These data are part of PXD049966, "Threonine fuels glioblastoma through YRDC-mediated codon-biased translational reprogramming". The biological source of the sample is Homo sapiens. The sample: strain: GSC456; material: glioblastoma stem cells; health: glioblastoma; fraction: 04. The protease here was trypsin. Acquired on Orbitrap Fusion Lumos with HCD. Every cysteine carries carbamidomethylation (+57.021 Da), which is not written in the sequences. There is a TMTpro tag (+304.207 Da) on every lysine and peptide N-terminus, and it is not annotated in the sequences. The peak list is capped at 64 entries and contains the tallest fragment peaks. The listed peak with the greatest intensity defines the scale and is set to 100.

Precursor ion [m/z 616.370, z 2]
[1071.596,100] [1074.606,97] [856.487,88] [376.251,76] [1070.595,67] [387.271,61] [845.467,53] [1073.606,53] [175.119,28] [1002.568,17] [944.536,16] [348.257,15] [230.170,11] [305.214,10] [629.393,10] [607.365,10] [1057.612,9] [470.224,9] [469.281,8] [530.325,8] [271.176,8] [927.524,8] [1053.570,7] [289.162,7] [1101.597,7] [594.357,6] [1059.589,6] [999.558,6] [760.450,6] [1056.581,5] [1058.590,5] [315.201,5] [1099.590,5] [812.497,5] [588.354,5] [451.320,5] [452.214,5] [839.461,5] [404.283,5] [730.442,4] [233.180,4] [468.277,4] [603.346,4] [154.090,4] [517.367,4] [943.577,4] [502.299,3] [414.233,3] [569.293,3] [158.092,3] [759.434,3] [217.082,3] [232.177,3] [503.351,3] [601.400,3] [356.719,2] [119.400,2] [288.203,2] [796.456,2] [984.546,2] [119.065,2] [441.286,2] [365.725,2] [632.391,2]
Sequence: APGVTDVLR
Confidence: secure, 99%
Other candidates: -
PTMs: only the fixed ones
Molecular formula: C48[13C]7H95N13[15N]2O16
Calculated mass: 1230.7257 Da
Bond coverage: 8 of 8
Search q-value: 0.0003
Protein: Interferon-induced protein with tetratricopeptide repeats 2 (IFIT2, P09913)
Residues: 243-251
Species: Homo sapiens
Stretches of unproven order: none
Fragment assignments: 856.487 y8 | 376.251 b1 | 387.271 y3 | 845.467 b6 | 175.119 y1 | 944.536 b7 | 348.257 a1 | 305.214 cleaved tag | 629.393 b4 | 607.365 precursor-H2O 2+ | 1057.612 b8 | 470.224 int(PGVTD) | 530.325 b3 | 271.176 y2-NH3 | 839.461 y8-NH3 | 730.442 b5 | 603.346 y5 | 502.299 y4 | 569.293 int(PGVTDV) | 158.092 y1-NH3 | 759.434 y7 | 217.082 int(TD) | 601.400 a4 | 288.203 y2